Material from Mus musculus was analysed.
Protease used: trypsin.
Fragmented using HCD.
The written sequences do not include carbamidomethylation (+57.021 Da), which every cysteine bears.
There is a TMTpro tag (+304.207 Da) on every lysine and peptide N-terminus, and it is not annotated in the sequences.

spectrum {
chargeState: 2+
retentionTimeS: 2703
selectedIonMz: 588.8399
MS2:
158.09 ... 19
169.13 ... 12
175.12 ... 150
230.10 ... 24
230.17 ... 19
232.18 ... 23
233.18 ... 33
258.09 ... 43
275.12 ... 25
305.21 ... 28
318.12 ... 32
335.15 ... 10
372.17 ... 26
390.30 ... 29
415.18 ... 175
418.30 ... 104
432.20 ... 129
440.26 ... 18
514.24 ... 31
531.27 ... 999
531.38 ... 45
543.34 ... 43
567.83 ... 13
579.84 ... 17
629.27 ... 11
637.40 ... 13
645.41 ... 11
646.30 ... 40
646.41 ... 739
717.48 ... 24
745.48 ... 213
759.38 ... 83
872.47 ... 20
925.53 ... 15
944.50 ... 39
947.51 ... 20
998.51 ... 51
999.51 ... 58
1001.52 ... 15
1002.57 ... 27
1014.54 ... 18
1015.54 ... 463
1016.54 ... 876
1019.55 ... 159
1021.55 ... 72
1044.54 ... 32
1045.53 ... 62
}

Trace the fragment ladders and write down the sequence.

The precursor ion (m/z 588.8399, charge 2+) has a neutral mass of 1175.665 Da.

Series: y; read from: C-terminus; start: water plus a proton (19.018):
y1 175.12: +156.10 = R
y2 335.15: +160.03 = C(+57.02)
y3 432.20: +97.05 = P
y4 531.27: +99.07 = V
y5 646.30: +115.03 = D
y6 759.38: +113.08 = L/I
From the last y ion to the intact peptide (MH+): 417.29 = L/I with the terminal +304.21

Beginning at a proton (1.007), read the b ions from the N-terminus:
b1 418.30: +417.29 = L/I with the terminal +304.21
b2 531.38: +113.08 = L/I
b3 646.41: +115.03 = D
b4 745.48: +99.07 = V
b6 1002.57: +257.09 = perhaps C(+57.02) + P, or E + Q (order unknown)
Subtract the last b ion from the whole peptide (MH+, less water): 156.09 = R

The matching peptide is LLDVPCR; 1175.666 Da is its calculated mass. Caveat: nothing in these steps tells L from I.

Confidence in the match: 99%
Assignments: 531.27 (y4), 646.41 (b3), 745.48 (b4), 415.18 (y3-NH3), 175.12 (y1), 432.20 (y3), 418.30 (b1), 759.38 (y6), 531.38 (b2), 258.09 (internal PC), 646.30 (y5), 318.12 (y2-NH3), 514.24 (y4-NH3), 390.30 (a1), 305.21 (whole tag), 1002.57 (b6), 717.48 (a4), 230.10 (internal PC-CO), 158.09 (y1-NH3), 579.84 (parent-H2O 2+), 629.27 (y5-NH3), 335.15 (y2)